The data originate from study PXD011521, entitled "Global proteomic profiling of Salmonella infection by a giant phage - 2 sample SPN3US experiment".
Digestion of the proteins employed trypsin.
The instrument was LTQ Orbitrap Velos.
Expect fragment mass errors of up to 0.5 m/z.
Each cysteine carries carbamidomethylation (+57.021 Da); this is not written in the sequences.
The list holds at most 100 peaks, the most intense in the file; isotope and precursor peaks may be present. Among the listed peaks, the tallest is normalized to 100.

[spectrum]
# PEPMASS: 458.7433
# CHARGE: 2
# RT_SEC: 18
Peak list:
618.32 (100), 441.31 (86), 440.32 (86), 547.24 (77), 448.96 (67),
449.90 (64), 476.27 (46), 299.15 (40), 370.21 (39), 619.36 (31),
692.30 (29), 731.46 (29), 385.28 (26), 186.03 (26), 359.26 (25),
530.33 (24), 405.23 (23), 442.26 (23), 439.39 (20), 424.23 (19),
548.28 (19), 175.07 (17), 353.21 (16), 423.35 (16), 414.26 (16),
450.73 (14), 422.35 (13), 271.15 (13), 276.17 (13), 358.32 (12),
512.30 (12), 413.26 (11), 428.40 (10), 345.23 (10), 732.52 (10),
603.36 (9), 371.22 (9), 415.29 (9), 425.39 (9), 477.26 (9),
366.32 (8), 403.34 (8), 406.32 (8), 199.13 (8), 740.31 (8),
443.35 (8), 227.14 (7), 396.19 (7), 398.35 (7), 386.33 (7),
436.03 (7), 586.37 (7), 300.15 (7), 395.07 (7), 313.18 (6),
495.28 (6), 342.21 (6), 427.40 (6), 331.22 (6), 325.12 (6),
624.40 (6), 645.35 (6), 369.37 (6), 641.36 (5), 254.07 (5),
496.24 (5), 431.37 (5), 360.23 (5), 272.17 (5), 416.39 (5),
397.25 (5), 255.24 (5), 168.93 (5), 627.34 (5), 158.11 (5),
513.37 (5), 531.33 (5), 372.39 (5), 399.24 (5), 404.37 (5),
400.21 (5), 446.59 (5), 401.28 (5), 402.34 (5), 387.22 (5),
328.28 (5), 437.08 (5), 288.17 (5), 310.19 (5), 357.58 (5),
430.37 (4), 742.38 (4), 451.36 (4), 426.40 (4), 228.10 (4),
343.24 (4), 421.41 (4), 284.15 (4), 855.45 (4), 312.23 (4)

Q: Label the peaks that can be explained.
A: 175.07 y1 +R, 276.17 y2 +T, 405.23 y3 +E, 476.27 y4 +A, 547.24 y5 +A, 618.32 y6 +A, 731.46 y7 +I, 366.32 y7(2+), 186.03 b2 +AN, 299.15 b3 +I, 370.21 b4 +A, 441.31 b5 +A, 512.30 b6 +A, 641.36 b7 +E, 742.38 b8 +T, 353.21 b4-17, 424.23 b5-17, 495.28 b6-17, 624.40 b7-17, 271.15 a3, 413.26 a5, 423.35 y8(2+) or b5-18, 371.22 b4 isotope, 406.32 y3 isotope, 442.26 b5 isotope, 477.26 y4 isotope, 513.37 b6 isotope, 548.28 y5 isotope, 619.36 y6 isotope, 732.52 y7 isotope

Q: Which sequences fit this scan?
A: ANIAAAETR (confidence 0.99)

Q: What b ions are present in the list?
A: b2, b3, b4, b5, b6, b7 and b8.

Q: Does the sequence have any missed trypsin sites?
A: It has none.

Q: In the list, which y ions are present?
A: y1, y2, y3, y4, y5, y6 and y7.

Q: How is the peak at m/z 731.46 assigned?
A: m/z 731.46 is y7: the last 7 residues (IAAAETR), charge 1+.